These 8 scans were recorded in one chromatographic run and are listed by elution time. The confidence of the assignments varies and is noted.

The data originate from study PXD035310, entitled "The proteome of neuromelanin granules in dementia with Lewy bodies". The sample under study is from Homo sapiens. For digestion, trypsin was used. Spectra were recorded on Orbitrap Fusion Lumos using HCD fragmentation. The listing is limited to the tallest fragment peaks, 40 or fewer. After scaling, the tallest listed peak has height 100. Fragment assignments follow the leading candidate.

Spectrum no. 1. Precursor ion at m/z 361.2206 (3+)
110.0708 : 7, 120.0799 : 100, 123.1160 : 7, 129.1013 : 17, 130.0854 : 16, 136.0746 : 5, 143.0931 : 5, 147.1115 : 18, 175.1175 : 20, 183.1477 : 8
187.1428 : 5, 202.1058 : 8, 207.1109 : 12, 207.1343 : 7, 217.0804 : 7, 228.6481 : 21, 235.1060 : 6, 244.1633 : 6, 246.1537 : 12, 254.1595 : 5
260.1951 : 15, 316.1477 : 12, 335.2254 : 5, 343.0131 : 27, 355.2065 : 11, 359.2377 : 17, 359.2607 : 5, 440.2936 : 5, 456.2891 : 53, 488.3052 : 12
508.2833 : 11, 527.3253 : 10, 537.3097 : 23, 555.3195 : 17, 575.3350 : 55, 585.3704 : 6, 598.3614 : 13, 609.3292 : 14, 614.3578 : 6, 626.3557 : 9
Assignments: 175.1175 [y1]; 228.6481 [y4(2+)]; 246.1537 [y2]; 254.1595 [b2]; 355.2065 [b3]; 359.2377 [y3]; 456.2891 [y4]; 527.3253 [y5]; 537.3097 [b5-H2O]; 555.3195 [b5]; 598.3614 [a6]; 609.3292 [b6-NH3]; 614.3578 [y6]; 626.3557 [b6]
Peptide call: RPTLSAPLAR
Match confidence: 0.99
Close rivals: none
Theoretical neutral mass: 1080.6404 Da | Error: -0.4 ppm | Cleavages seen: 8 of 9 | From protein: Dynamin-3 (DNM3, Q9UQ16) | Location: 779-788

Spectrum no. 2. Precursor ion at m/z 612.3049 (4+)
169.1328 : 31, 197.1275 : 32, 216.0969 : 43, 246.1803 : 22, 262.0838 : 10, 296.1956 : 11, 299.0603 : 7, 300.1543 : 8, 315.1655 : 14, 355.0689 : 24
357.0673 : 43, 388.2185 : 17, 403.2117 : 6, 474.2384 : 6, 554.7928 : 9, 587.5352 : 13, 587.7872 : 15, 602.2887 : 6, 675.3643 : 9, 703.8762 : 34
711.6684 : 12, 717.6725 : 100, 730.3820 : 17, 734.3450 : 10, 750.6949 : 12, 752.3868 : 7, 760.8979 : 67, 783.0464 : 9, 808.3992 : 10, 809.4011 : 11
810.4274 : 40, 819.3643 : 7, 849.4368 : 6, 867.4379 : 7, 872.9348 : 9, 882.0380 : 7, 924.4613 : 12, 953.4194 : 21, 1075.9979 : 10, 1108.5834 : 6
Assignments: 169.1328 [a2]; 197.1275 [b2]; 246.1803 [y2]; 296.1956 [b3]; 587.5352 [y20(4+)]; 587.7872 [y20(4+) M+1]; 675.3643 [y5]; 717.6725 [y18(3+)]; 734.3450 [b19(3+)]; 750.6949 [y19(3+)]; 783.0464 [y20(3+)]; 1075.9979 [y18(2+)]
Peptide call: VPVPEDKYTAQVDAEEK[Carbamidomethyl]EDVK
Match confidence: 0.10
Close rivals: VPVPEDKYTAQVDAEEKED[Carbamidomethyl]VK (confidence 0.10); VPVPEDKYTAQVDAEEKE[Carbamidomethyl]DVK (confidence 0.05)

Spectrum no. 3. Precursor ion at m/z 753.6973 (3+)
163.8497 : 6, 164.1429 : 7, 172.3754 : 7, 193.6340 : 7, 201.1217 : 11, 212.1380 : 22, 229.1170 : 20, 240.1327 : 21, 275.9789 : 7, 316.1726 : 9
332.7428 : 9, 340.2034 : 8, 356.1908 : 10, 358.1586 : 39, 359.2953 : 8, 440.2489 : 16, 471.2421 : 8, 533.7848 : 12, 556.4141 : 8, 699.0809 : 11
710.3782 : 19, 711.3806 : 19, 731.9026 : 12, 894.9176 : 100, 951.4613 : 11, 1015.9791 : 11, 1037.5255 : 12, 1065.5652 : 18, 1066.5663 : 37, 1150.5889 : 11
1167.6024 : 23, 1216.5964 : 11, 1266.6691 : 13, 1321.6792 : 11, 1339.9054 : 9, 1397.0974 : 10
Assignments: 201.1217 [a2]; 229.1170 [b2]; 358.1586 [b3]; 471.2421 [b4]; 894.9176 [y16(2+)]; 951.4613 [y17(2+)]; 1015.9791 [y18(2+)]
Peptide call: VEELPGDSGVEFTH[Carbamidomethyl]DESVKK
Match confidence: 0.15
Close rivals: VEELPGDSGVEFTHDESVK[Carbamidomethyl]K (confidence 0.05); VEELPGD[Carbamidomethyl]SGVEFTHDESVKK (confidence 0.05)

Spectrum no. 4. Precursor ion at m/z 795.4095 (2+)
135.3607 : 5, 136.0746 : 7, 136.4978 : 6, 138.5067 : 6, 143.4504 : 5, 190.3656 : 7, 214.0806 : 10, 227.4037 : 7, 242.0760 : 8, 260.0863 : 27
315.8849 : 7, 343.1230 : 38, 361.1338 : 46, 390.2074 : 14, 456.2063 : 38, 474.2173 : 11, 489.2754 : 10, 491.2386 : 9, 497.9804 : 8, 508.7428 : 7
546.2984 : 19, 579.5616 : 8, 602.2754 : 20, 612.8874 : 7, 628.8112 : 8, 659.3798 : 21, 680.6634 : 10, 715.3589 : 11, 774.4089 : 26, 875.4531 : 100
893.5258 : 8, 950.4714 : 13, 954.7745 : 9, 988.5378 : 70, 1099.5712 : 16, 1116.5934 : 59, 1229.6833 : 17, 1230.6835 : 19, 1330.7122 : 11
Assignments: 242.0760 [b2-H2O]; 260.0863 [b2]; 343.1230 [b3-H2O]; 361.1338 [b3]; 390.2074 [y4]; 456.2063 [b4-H2O]; 474.2173 [b4]; 489.2754 [y5]; 546.2984 [y6]; 602.2754 [b5]; 659.3798 [y7]; 715.3589 [b6]; 774.4089 [y8]; 875.4531 [y9]; 988.5378 [y10]; 1099.5712 [y11-NH3]; 1116.5934 [y11]; 1229.6833 [y12]; 1230.6835 [y12 M+1]
Peptide call: [Carbamidomethyl]-SDTLQITDLGVSGAR
Match confidence: 0.75
Close rivals: none

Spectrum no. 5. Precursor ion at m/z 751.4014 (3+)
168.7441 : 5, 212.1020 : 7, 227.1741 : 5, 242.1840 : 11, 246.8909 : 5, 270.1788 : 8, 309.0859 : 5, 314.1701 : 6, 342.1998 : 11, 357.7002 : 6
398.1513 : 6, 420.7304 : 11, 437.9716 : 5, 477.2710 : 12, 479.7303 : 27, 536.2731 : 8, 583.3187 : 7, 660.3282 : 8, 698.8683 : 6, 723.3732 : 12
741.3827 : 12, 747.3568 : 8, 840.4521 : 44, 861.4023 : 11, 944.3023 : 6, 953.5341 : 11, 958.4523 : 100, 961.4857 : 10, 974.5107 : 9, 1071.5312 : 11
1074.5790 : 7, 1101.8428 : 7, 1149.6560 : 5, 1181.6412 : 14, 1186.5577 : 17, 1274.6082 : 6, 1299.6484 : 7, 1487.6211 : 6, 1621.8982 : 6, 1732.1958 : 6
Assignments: 212.1020 [internal PN]; 227.1741 [internal LL]; 242.1840 [a2]; 270.1788 [b2]; 342.1998 [internal LLD]; 479.7303 [y10(2+)]; 536.2731 [y11(2+)]; 583.3187 [b6]; 660.3282 [y7]; 723.3732 [b8-H2O]; 741.3827 [b8]; 747.3568 [y8]; 840.4521 [b9]; 861.4023 [y9]; 953.5341 [b10]; 958.4523 [y10]; 1071.5312 [y11]; 1181.6412 [b12]; 1186.5577 [y12]; 1299.6484 [y13]
Peptide call: [Carbamidomethyl]-LVGQGASAVLLDLPNSGGEAQAK
Match confidence: 0.60
Close rivals: none

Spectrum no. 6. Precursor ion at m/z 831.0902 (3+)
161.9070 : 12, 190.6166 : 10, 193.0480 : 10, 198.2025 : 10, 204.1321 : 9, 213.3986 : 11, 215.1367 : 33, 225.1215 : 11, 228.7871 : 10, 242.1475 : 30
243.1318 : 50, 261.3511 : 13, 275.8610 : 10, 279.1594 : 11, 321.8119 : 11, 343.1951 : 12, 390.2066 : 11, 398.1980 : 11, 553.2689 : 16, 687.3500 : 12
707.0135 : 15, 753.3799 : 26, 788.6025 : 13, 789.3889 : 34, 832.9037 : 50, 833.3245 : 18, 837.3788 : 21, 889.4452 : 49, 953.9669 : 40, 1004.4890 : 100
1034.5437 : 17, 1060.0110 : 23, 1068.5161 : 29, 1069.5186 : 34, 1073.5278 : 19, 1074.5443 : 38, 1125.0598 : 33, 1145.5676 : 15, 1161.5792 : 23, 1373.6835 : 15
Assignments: 204.1321 [y1]; 215.1367 [a2]; 225.1215 [b2-H2O]; 242.1475 [internal LQ]; 243.1318 [b2]; 343.1951 [internal LQT]; 687.3500 [y12(2+)]; 789.3889 [y14(2+)]; 832.9037 [y15(2+)]; 889.4452 [y16(2+)]; 953.9669 [y17(2+)]; 1004.4890 [y18(2+)]; 1060.0110 [y19-NH3(2+)]; 1068.5161 [y19(2+)]; 1074.5443 [y9]; 1125.0598 [y20(2+)]; 1145.5676 [y10]; 1373.6835 [y12]
Peptide call: ELLQTELSGFLDAQKDVDAVDK[Carbamidomethyl]
Match confidence: 0.10
Close rivals: ELLQTELSGFLDAQK[Carbamidomethyl]DVDAVDK (confidence 0.10); ELLQTELSGFLDAQKD[Carbamidomethyl]VDAVDK (confidence 0.10); ELLQTELSGFLDAQKDVD[Carbamidomethyl]AVDK (confidence 0.05)

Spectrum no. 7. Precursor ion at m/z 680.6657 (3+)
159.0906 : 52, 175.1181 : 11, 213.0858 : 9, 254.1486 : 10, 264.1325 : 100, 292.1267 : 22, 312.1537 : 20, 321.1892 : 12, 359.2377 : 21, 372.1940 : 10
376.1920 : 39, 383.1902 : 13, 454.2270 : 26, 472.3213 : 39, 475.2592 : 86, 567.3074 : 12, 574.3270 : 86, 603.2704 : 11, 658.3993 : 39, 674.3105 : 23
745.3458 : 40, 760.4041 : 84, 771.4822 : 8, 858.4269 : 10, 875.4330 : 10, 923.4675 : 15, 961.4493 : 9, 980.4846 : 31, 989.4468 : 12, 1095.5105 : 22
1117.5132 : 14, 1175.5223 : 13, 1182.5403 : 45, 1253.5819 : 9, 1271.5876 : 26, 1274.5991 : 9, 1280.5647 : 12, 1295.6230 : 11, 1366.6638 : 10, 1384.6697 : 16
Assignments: 159.0906 [imm. W]; 175.1181 [y1]; 213.0858 [internal PD]; 264.1325 [a2]; 292.1267 [b2]; 312.1537 [internal PDV]; 372.1940 [y6-NH3(2+)]; 376.1920 [y3]; 383.1902 [internal PDVA]; 454.2270 [internal PDVAA]; 475.2592 [y4]; 567.3074 [internal PDVAAL]; 574.3270 [y5]; 603.2704 [b5]; 674.3105 [b6]; 745.3458 [b7]; 760.4041 [y6]; 858.4269 [b8]; 923.4675 [y7]; 980.4846 [y8]; 1095.5105 [y9]; 1117.5132 [b11]; 1182.5403 [y10]; 1280.5647 [b12]; 1295.6230 [y11]; 1366.6638 [y12]
Peptide call: [Carbamidomethyl]-AYPDVAALSDGYWVVSNR
Match confidence: 0.60
Close rivals: none

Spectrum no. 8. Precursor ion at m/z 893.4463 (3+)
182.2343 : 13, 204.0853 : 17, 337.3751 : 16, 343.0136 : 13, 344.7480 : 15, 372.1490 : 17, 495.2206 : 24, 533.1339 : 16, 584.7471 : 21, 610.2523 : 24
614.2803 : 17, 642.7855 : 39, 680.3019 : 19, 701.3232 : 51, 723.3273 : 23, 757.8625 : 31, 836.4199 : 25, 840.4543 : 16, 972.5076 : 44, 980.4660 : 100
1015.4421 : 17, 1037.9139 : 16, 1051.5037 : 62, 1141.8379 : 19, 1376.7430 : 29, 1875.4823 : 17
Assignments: 372.1490 [b3]; 495.2206 [y4]; 610.2523 [y5]; 614.2803 [b5]; 723.3273 [y6]; 836.4199 [y7]; 980.4660 [y9]; 1015.4421 [b10]; 1051.5037 [y10]; 1376.7430 [y13]
Peptide call: [Carbamidomethyl]-AQDIEAGDGTTSVVIIAGSLLDSC[Carbamidomethyl]TK
Match confidence: 0.30
Close rivals: none